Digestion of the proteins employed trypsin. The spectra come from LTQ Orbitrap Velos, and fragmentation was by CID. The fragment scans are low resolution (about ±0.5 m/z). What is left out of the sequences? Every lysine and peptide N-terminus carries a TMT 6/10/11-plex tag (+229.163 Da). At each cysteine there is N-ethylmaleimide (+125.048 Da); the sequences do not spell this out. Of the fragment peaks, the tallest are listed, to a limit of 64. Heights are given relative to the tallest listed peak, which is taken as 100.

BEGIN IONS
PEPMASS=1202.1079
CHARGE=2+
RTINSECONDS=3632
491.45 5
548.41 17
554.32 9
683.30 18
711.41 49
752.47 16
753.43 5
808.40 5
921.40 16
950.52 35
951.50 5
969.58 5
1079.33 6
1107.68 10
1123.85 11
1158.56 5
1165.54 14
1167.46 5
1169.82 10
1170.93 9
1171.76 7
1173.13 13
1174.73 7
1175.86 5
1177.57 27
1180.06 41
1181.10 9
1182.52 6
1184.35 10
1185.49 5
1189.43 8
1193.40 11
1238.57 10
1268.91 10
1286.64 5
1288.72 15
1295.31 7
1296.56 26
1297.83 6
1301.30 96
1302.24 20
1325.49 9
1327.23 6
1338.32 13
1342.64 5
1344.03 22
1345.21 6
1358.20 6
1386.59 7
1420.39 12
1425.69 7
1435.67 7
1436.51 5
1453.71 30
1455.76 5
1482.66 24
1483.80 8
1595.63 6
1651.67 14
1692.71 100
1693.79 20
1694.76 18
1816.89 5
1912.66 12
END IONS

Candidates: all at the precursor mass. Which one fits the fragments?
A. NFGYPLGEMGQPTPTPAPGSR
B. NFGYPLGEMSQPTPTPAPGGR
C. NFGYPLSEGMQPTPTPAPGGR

Answer: B (NFGYPLGEMSQPTPTPAPGGR). The b and y ion matches total 16 for A, 20 for B and 15 for C.

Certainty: confident
Fragment ions:
| m/z | ion |
|---|---|
| 1692.71 | y17 |
| 711.41 | b4 |
| 950.52 | y10 |
| 1453.71 | b11 |
| 1296.56 | y13 |
| 1482.66 | y15 |
| 1693.79 | y17 13C |
| 683.30 | a4 |
| 548.41 | b3 |
| 921.40 | b6 |
| 752.47 | y8 |
| 1651.67 | b13 |
| 1165.54 | y12 |
| 1912.66 | y19 |
| 1107.68 | b8 |
| 1238.57 | b9 |
| 1325.49 | b10 |
| 554.32 | y6 |
| 1483.80 | y15 13C |
| 1435.67 | b11-H2O |
| 1595.63 | y16 |
| 1079.33 | a8 |
| 951.50 | y10 13C |
| 491.45 | b2 |
| 753.43 | y8 13C |
| 808.40 | b5 |